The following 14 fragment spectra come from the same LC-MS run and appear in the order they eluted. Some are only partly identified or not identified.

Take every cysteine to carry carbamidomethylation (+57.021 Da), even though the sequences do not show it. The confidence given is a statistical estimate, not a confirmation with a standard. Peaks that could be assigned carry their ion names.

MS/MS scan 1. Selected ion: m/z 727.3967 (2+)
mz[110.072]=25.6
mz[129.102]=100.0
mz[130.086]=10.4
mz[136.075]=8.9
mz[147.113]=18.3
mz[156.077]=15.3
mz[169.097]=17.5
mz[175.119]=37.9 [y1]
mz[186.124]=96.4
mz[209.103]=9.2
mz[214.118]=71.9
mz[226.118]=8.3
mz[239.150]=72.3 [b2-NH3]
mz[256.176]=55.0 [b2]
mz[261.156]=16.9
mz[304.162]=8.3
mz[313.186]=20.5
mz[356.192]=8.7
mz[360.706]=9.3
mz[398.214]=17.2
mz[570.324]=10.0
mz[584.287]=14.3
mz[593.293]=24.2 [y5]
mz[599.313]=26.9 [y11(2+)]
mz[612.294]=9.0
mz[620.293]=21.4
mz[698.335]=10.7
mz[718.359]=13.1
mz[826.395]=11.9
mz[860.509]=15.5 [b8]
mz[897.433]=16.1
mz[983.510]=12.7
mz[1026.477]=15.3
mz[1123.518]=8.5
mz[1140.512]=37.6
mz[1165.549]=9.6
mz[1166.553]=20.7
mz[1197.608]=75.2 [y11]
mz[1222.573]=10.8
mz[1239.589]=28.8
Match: VRPPPVVDETSTR with an M+1 precursor, probability 0.60

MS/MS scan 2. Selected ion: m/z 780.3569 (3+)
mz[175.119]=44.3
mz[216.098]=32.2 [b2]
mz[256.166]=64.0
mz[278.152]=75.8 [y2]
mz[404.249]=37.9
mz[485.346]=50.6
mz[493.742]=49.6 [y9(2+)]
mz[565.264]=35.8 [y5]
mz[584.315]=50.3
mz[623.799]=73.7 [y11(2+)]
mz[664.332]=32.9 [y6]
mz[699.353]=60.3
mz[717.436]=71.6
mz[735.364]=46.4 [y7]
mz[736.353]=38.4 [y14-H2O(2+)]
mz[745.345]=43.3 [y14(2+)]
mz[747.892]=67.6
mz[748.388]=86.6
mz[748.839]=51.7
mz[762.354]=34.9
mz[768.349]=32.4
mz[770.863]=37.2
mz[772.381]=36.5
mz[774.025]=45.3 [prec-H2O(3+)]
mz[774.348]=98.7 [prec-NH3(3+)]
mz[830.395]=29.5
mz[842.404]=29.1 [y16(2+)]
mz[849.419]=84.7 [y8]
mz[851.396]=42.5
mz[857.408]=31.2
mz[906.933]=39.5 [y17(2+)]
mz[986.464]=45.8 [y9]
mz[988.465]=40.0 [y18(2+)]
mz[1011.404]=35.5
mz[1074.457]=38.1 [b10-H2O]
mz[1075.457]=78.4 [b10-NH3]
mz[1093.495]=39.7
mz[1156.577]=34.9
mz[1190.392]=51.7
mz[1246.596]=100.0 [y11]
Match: QSFYEGHSGVPYHNAVGTEMK with an M+1 precursor, probability 0.99

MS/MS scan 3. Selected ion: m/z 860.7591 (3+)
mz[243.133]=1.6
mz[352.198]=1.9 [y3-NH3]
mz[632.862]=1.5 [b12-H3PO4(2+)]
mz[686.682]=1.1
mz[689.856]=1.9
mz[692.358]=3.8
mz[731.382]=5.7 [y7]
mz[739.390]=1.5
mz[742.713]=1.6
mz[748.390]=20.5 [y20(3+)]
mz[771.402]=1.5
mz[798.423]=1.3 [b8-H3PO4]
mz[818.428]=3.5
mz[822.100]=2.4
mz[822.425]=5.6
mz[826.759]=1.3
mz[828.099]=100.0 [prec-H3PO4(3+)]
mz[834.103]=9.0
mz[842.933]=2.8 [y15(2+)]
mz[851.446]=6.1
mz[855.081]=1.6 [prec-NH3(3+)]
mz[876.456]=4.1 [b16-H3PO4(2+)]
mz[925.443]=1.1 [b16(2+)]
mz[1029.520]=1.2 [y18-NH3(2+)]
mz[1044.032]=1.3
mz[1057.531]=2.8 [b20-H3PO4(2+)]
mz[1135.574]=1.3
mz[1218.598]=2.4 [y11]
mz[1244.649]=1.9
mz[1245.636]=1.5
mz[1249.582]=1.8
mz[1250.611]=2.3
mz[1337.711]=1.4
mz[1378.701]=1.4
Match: GIS(ph)PAPHRPVNRPQFDGSAFPPR, probability 0.50

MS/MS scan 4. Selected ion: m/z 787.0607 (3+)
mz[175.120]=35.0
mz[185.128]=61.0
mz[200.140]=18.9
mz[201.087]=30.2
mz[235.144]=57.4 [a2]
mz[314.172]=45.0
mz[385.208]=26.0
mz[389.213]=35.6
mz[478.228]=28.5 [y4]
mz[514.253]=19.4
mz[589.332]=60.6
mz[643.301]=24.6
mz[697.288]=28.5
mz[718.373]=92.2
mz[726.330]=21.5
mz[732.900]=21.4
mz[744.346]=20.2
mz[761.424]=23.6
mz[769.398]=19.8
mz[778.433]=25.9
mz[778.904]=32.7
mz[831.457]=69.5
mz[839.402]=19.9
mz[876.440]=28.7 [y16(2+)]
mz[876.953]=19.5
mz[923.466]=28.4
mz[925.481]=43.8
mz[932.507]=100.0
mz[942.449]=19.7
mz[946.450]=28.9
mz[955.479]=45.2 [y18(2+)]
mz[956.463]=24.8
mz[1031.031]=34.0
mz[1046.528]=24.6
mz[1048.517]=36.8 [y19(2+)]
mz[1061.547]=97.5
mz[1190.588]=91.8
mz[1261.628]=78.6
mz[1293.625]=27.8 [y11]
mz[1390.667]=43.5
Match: VYWGTATTGKPHIGYFTPM(ox)SK with an M+1 precursor, probability 0.90

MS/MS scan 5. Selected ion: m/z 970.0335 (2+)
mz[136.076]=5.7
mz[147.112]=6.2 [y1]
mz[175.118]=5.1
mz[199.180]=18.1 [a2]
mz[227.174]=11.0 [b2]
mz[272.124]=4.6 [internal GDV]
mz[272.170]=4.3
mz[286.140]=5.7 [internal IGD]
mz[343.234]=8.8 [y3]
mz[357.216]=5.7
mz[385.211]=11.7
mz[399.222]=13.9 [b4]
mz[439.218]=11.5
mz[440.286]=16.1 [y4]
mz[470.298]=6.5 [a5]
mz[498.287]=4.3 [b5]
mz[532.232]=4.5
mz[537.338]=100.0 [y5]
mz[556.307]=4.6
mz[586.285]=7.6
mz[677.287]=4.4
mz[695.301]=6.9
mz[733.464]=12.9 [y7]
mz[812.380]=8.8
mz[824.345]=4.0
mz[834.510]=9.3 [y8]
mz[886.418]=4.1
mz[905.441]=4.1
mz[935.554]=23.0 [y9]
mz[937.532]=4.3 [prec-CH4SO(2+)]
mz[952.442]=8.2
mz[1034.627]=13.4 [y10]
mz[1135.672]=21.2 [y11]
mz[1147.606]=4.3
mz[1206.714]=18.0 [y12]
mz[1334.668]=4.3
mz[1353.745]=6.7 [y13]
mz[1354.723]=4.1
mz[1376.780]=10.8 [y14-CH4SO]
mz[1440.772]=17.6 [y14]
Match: IIGDVSM(ox)ATVTTPVPPPVK with an M+1 precursor, probability 0.99

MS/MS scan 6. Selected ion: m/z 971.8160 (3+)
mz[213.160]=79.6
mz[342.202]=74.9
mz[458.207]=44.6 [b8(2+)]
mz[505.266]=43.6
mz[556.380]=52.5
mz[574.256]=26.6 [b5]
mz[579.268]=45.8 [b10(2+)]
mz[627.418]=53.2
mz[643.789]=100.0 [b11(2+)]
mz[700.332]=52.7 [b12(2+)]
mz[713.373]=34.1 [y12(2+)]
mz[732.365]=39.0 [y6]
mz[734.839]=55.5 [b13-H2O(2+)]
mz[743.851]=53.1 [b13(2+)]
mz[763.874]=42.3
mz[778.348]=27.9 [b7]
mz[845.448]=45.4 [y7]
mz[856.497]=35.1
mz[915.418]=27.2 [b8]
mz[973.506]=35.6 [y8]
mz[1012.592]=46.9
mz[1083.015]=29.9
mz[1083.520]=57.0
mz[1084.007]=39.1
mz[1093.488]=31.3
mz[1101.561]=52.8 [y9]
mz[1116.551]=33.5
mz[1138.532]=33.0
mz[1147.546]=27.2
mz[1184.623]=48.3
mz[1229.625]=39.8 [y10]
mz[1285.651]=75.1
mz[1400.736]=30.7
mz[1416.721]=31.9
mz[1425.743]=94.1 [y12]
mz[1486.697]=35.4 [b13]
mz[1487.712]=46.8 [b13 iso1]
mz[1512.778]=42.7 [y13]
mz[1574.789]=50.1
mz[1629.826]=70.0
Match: RSSQDGFHLEELSPVQQQLSEINNR with an M+2 precursor, probability 0.99

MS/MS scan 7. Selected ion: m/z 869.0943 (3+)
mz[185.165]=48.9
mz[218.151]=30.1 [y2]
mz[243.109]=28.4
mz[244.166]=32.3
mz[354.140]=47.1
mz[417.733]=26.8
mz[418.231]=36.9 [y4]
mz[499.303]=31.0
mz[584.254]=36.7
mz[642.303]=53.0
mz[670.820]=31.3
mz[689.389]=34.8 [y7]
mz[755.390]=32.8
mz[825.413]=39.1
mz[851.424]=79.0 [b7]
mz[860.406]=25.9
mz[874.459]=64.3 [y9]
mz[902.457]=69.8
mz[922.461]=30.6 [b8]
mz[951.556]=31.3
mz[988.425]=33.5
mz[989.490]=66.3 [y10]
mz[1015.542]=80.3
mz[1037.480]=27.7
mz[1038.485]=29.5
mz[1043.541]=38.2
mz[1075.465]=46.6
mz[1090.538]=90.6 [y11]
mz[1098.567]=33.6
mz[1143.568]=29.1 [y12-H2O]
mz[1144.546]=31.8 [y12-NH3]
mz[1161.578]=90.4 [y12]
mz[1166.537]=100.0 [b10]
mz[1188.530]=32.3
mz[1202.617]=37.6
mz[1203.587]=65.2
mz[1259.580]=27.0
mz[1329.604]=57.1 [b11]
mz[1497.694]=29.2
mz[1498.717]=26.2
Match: IHEQLTEAEDYLATDGQSALAEAK with an M+2 precursor, probability 0.90

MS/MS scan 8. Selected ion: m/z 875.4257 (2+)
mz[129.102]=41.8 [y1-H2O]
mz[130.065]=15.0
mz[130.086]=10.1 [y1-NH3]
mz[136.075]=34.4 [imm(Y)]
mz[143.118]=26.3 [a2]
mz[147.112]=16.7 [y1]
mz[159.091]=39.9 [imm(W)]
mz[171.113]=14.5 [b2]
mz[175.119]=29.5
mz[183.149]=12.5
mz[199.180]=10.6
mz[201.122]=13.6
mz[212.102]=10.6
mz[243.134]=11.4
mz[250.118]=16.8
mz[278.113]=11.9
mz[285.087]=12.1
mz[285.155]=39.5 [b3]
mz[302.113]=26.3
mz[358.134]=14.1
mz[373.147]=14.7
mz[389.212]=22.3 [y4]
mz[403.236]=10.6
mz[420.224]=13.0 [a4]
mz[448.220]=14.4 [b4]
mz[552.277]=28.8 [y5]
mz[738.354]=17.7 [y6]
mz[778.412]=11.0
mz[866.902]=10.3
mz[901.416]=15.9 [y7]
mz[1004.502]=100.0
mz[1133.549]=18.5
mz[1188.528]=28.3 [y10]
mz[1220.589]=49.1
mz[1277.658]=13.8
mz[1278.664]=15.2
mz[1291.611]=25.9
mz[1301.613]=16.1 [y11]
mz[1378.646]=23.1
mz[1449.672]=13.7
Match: GINYIDTAYWYGQGK with an M+1 precursor, probability 0.99

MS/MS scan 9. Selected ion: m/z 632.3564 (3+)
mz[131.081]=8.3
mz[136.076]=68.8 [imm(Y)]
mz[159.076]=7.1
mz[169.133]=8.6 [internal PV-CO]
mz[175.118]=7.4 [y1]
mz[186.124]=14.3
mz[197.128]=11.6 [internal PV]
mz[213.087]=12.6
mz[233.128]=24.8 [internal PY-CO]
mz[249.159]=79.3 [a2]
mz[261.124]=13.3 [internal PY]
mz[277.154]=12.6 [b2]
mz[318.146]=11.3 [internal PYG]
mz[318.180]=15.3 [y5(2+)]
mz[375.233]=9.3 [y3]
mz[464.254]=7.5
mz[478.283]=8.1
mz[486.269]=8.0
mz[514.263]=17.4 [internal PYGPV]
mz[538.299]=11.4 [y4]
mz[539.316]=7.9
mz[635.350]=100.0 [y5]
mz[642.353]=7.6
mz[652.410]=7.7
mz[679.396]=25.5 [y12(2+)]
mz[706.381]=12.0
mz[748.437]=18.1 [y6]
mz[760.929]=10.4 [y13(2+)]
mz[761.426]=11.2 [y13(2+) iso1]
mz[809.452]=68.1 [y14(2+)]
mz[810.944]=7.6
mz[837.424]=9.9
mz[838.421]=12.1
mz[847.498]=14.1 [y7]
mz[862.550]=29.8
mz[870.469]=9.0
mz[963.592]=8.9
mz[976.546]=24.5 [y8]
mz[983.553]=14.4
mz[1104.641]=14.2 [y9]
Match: YIPYGPVKEVLPYLSR with an M+1 precursor, probability 0.99

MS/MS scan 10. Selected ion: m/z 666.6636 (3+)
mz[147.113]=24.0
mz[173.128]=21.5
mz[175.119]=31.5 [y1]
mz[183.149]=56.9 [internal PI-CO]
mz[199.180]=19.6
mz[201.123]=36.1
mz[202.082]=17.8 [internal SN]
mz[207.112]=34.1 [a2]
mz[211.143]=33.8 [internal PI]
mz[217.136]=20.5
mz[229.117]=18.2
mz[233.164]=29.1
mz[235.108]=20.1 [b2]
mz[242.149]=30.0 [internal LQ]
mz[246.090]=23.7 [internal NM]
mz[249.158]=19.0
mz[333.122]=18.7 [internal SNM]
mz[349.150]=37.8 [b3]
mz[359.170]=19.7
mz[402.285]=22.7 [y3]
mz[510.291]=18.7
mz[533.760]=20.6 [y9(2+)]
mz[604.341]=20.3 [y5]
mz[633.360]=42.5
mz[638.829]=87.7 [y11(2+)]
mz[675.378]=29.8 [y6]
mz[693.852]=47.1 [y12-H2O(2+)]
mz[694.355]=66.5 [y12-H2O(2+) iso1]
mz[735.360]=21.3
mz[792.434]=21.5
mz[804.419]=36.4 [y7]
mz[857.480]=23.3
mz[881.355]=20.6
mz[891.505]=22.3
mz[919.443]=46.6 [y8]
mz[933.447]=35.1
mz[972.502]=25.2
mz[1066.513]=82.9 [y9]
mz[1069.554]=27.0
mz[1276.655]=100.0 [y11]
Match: FSNMLQPIFDEASDKVR with an M+1 precursor, probability 0.90; FSNMLQ(deam)PIFDEASDKVR, probability 0.05
Deamidation and a 13C precursor both add about 1 Da.

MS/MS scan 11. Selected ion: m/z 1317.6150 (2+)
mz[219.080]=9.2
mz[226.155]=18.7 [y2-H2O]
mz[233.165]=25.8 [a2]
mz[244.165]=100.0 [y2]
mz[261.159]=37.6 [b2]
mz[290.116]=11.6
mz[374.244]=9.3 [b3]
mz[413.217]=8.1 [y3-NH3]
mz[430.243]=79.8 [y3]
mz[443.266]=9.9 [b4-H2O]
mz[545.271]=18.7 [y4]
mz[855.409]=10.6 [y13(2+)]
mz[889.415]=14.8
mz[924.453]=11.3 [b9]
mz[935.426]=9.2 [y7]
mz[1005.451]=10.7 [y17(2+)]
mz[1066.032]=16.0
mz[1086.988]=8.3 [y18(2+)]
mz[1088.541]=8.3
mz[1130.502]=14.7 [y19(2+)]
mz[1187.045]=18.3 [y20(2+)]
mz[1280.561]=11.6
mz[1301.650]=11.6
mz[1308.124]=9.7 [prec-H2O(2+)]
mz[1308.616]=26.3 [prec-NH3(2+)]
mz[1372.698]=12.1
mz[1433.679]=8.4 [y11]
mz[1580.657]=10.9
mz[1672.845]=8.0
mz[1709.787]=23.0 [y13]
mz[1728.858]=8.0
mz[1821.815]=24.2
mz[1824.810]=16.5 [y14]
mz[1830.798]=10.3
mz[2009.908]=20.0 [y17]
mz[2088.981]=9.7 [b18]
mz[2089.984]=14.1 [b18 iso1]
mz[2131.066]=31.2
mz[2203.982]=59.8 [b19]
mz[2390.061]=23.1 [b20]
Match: FLLSYGGADFEDNRINFEDWPK with an M+1 precursor, probability 0.99

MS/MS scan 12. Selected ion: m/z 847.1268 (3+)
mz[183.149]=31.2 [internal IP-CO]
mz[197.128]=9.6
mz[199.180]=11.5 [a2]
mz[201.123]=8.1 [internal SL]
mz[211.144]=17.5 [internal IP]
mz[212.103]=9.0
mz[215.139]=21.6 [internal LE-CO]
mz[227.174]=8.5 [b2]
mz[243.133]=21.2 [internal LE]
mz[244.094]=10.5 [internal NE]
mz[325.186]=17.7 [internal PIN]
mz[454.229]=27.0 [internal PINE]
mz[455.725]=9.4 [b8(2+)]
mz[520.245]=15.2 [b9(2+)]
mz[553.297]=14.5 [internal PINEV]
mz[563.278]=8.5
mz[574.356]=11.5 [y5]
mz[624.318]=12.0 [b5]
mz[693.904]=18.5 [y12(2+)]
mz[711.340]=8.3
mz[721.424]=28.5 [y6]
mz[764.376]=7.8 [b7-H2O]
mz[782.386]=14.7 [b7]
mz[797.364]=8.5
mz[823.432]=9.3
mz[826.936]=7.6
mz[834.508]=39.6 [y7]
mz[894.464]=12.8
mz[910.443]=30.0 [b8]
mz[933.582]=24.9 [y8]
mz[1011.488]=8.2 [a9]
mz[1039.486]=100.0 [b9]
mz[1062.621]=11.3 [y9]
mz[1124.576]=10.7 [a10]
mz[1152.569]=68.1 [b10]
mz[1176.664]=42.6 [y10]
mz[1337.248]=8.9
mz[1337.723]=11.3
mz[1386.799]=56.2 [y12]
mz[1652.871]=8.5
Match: ILEHMSAQEIPINEVIFNSLIK with an M+1 precursor, probability 0.99

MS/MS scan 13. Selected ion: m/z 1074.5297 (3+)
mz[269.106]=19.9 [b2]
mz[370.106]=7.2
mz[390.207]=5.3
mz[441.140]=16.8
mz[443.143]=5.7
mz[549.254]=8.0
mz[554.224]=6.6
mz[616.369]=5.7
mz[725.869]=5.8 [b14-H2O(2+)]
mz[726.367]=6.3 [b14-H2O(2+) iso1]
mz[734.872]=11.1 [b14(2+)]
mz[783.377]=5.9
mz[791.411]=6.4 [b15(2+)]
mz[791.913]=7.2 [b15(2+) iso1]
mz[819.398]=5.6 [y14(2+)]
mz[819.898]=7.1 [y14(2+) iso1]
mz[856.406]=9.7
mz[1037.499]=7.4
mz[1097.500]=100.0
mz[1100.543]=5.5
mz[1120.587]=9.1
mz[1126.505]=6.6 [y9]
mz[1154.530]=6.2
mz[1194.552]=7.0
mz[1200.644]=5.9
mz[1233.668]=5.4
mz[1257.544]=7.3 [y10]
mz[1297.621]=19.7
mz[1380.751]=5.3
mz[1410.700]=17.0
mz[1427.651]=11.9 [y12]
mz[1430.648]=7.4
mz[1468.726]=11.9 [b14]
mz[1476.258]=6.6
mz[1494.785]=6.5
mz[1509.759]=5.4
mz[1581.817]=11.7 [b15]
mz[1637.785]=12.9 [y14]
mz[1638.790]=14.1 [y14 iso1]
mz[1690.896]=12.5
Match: MHTAYVRPGGVALDLPLGLMDDIYEWASK with an M+3 precursor, probability 0.90

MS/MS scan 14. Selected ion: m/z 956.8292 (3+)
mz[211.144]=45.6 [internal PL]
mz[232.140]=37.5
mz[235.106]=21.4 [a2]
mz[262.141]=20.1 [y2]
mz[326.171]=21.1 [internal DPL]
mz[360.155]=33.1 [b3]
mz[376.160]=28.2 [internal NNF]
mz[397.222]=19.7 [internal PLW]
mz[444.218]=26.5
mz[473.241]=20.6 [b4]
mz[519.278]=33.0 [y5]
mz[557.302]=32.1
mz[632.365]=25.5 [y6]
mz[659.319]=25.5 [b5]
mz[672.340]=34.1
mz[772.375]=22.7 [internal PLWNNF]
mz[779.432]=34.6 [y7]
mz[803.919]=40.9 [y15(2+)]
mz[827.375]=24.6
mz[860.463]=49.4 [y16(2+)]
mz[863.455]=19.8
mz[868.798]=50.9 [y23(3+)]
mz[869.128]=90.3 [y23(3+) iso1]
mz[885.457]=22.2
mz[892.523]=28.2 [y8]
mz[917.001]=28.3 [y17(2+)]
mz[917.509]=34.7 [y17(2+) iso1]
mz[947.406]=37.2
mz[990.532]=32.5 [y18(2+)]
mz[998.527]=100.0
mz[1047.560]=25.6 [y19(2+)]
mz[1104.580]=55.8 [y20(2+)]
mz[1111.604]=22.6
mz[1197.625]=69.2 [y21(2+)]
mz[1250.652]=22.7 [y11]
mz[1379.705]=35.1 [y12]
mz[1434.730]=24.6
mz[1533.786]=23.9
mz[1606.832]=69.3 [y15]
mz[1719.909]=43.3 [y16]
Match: FDPLWNNFIIGGIEDDKLFLGTVDK with an M+2 precursor, probability 0.99

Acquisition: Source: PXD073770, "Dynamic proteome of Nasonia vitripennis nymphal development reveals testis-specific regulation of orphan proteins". Source species: Nasonia vitripennis. The protease used was trypsin. Note that the instrument was Q Exactive HF.